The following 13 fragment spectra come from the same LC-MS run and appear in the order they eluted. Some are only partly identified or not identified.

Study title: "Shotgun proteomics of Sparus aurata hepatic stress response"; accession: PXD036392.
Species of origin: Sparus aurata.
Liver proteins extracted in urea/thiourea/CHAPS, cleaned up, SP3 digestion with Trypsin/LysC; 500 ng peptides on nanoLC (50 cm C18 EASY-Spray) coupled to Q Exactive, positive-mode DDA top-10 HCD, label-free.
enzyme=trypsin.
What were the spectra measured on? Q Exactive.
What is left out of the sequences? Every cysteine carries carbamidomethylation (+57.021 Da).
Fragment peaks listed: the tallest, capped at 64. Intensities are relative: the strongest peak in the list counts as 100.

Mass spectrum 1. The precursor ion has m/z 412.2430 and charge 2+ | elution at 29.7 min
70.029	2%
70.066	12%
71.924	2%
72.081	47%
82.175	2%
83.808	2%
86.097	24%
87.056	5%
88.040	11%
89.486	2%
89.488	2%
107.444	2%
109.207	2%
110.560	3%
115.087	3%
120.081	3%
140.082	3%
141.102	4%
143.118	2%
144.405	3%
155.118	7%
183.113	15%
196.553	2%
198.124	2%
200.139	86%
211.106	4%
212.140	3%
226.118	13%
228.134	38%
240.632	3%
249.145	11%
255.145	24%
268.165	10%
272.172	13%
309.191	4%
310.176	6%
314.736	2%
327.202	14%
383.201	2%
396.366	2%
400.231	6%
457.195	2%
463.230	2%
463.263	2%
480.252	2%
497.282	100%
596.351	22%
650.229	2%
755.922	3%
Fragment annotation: no ion series assigned
Ranking: no reliable match

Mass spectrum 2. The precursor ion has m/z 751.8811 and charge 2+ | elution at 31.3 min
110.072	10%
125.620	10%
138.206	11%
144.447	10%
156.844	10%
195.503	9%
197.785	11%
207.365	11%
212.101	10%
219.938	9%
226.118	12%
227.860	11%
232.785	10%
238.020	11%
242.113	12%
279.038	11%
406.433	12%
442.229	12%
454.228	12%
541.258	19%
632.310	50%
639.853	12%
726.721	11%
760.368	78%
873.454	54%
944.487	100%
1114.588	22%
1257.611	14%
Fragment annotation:
mz,ion
632.310,y(6)
760.368,y(7) +Q
873.454,y(8) +I
944.487,y(9) +A
1114.588,y(11) +GI
242.113,b(3)-H2O
541.258,b(6)-H2O
Ranking: {"ASTEGIAIQGQQGSR": "very likely"}

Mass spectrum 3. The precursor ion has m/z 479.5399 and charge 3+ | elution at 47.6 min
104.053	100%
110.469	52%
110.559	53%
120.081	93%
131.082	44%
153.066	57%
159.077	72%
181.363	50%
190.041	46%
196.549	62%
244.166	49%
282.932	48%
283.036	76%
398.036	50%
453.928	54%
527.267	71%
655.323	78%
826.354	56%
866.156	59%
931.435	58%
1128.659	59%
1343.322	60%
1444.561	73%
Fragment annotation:
mz,ion
527.267,y(4)
655.323,y(5) +Q
931.435,y(7) +EF
104.053,imm M
120.081,imm F
Ranking: {"NMMEEFQQSHR": "very likely"}

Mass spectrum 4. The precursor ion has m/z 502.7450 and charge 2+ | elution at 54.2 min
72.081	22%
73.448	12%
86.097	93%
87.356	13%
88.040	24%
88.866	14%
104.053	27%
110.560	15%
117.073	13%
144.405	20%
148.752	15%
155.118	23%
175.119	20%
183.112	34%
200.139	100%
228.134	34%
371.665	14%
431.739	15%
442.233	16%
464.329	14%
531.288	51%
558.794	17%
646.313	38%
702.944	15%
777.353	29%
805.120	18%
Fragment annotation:
mz,ion
175.119,y(1) +R
531.288,y(5)
646.313,y(6) +D
777.353,y(7) +M
228.134,b(2) +NL
200.139,a(2)
86.097,imm L/I
88.040,imm D
104.053,imm M
Ranking: {"NLMDGGLER": "near certain"}

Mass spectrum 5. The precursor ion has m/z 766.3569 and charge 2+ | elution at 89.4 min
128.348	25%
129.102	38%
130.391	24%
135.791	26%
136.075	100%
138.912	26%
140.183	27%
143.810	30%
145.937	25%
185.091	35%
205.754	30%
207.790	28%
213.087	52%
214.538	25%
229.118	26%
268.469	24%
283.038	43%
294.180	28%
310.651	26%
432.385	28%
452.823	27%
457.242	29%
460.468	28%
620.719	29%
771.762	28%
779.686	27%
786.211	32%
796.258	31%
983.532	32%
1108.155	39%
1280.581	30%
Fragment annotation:
mz,ion
294.180,y(2) +FK
457.242,y(3) +Y
213.087,b(2) +DP
129.102,y(1)-H2O
185.091,a(2)
136.075,imm Y
Ranking: {"DPYQDINTQYFK": "very likely"}

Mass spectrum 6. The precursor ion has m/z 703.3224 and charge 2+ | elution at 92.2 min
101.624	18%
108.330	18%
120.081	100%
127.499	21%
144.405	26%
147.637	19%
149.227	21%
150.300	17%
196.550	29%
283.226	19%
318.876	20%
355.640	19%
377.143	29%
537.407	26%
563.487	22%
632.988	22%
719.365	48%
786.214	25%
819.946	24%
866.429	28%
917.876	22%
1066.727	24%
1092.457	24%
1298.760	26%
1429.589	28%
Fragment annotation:
mz,ion
719.365,y(6)
866.429,y(7) +F
377.143,b(3) +FND
120.081,imm F
Ranking: {"FNDYFTDLNTR": "very likely"}

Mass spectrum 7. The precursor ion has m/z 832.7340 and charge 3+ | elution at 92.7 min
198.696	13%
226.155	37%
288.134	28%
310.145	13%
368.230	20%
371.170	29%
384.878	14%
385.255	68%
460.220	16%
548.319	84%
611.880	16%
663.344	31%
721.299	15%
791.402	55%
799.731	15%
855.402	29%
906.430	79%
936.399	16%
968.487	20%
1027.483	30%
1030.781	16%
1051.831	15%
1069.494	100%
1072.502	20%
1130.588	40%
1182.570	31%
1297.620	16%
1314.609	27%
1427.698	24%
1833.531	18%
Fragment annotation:
mz,ion
385.255,y(3) +PIR
548.319,y(4) +Y
663.344,y(5) +D
791.402,y(6) +Q
906.430,y(7) +D
1069.494,y(8) +Y
1182.570,y(9) +L
288.134,b(2) +WT
460.220,b(4) +TA
1314.609,b(12)
1427.698,b(13) +L
368.230,y(3)-NH3
371.170,b(3)-H2O
226.155,internal PK
Ranking: {"WTTAPKPTMANDLYDQDYPIR": "near certain"}

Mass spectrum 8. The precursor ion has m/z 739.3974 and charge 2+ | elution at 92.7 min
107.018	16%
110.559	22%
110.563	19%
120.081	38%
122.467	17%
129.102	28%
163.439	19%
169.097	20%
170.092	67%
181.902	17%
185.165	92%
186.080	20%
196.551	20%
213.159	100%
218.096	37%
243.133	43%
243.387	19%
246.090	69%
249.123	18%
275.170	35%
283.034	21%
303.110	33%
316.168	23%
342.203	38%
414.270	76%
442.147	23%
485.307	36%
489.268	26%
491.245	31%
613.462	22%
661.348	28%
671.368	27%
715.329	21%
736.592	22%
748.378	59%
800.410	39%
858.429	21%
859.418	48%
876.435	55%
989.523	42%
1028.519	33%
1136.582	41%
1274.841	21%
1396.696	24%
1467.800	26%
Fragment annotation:
mz,ion
275.170,y(3) +GAK
491.245,y(5) +SE
661.348,y(7) +GI
748.378,y(8) +S
876.435,y(9) +Q
989.523,y(10) +I
1136.582,y(11) +F
213.159,b(2) +VL
342.203,b(3) +E
489.268,b(4) +F
129.102,y(1)-H2O
858.429,y(9)-H2O
859.418,y(9)-NH3
800.410,b(7)-NH3
185.165,a(2)
243.133,internal LE
120.081,imm F
Ranking: {"VLEFIQSGISEGAK": "near certain"}

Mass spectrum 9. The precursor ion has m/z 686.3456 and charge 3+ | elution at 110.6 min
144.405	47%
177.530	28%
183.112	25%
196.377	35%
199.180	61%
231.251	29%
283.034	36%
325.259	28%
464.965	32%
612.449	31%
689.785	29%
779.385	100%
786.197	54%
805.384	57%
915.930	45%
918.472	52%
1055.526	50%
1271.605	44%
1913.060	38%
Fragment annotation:
mz,ion
805.384,y(7)
918.472,y(8) +L
1055.526,y(9) +H
1271.605,y(11) +DT
915.930,y(16)²⁺
199.180,a(2)
Ranking: {"ILTETEVDTHLMALAERD": "very likely"}

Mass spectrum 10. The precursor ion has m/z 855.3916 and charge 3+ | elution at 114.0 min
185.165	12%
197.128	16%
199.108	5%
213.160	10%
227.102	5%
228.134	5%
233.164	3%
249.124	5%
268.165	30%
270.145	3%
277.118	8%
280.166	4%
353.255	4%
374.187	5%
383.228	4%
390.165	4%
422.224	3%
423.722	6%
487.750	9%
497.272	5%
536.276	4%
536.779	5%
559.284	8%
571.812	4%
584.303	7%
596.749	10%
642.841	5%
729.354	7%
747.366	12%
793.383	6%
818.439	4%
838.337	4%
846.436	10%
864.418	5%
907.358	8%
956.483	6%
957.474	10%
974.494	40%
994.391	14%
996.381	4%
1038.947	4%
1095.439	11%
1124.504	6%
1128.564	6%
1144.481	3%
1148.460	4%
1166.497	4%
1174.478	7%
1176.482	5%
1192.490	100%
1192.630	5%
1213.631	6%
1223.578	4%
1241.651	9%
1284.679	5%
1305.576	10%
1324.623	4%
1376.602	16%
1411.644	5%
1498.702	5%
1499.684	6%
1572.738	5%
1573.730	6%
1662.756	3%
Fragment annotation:
mz,ion
422.224,y(4)
559.284,y(5) +H
793.383,y(7) +SF
864.418,y(8) +A
1124.504,y(10) +EM
1223.578,y(11) +V
1324.623,y(12) +T
1411.644,y(13) +S
213.160,b(2) +VL
185.165,a(2)
Ranking: {"VLFEMGPEYSSTVEMASFHSTSK": "very likely"}

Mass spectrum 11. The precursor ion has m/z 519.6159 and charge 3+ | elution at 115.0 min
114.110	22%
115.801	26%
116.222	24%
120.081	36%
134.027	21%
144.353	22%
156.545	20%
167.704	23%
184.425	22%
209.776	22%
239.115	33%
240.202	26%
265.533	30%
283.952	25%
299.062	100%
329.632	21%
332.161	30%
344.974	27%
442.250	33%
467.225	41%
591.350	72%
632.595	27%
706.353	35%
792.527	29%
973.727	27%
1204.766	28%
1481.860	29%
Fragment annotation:
mz,ion
591.350,y(5)
239.115,b(2) +TH
467.225,b(4) +LD
706.353,b(7)-H2O
332.161,internal PSF
120.081,imm F
Ranking: {"THLDLSGELPSFLK": "toss-up"}

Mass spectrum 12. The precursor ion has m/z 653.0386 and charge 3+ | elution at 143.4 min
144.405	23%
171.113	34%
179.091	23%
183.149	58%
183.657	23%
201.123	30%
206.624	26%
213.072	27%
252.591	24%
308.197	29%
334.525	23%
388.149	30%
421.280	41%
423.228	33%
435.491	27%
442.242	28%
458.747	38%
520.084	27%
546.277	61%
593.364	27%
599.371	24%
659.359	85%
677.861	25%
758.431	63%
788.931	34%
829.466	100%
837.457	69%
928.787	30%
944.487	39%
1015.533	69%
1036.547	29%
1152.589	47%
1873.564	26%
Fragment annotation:
mz,ion
546.277,y(4)
659.359,y(5) +L
758.431,y(6) +V
829.466,y(7) +A
944.487,y(8) +D
1015.533,y(9) +A
1152.589,y(10) +H
788.931,y(14)²⁺
837.457,y(15)²⁺ +P
171.113,b(2) +LG
308.197,internal LPP
421.280,internal LPPI
Ranking: {"LGLPPILTHADAVLANWR": "near certain"}

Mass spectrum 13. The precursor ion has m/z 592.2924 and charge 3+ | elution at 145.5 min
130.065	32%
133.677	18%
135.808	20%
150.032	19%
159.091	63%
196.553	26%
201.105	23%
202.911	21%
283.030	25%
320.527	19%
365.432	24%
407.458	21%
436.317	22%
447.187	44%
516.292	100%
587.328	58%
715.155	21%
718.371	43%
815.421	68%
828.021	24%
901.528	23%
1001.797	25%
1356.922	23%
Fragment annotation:
mz,ion
516.292,y(4)
587.328,y(5) +A
718.371,y(6) +M
815.421,y(7) +P
447.187,internal PSFD
159.091,imm W
Ranking: {"LDVPSFDWPMAPFPR": "very likely"}